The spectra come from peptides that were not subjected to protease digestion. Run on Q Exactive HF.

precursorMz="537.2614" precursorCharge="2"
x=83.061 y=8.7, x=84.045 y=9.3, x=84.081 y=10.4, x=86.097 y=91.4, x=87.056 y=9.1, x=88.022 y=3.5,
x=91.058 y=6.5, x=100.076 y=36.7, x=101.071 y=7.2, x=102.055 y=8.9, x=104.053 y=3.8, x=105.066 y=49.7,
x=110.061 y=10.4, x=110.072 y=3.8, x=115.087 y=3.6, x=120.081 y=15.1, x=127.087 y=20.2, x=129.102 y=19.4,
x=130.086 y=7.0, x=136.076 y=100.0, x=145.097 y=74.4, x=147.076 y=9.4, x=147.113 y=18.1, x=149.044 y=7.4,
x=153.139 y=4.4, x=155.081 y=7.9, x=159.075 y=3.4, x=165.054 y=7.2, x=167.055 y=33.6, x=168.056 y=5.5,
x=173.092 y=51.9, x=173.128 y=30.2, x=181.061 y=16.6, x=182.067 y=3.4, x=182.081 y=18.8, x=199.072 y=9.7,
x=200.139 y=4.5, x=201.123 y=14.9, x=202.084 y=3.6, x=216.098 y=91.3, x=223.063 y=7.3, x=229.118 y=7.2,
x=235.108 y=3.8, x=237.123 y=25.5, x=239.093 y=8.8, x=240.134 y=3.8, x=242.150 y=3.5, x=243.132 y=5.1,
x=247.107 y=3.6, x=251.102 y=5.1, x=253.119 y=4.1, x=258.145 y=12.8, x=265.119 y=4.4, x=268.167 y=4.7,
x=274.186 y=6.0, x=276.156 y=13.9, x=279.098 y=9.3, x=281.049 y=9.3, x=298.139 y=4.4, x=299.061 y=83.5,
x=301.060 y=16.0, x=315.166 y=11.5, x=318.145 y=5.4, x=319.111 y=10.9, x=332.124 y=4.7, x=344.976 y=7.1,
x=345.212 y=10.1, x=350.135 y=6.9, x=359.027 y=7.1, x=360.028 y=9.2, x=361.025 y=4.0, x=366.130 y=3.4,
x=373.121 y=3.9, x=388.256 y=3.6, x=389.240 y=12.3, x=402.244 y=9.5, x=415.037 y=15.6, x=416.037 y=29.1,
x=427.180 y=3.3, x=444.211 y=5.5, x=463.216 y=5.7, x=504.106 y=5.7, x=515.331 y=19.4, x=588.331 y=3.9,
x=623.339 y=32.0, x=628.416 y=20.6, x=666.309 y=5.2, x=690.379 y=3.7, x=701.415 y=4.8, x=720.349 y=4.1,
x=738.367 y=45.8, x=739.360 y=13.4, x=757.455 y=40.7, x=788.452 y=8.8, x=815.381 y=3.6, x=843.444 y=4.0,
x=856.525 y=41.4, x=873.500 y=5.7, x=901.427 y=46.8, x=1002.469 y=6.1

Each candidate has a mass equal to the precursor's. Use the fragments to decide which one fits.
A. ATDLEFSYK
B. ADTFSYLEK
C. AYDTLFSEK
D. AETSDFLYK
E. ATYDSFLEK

Pick E, ATYDSFLEK.

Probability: 99%
Assignments: 136.076 immonium Y, 86.097 immonium L/I, 145.097 a2, 173.092 b2, 901.427 y7, 738.367 y6, 623.339 y5, 129.102 y1-H2O, 147.113 y1, 120.081 immonium F, 276.156 y2, 258.145 y2-H2O, 389.240 y3, 84.081 immonium K-NH3, 84.045 immonium E-H2O, 102.055 immonium E, 155.081 b2-H2O, 130.086 y1-NH3, 350.135 int(DSF), 1002.469 y8, 463.216 int(DSFL), 318.145 b3-H2O, 332.124 int(DSF-H2O), 720.349 y6-H2O, 366.130 int(YDS)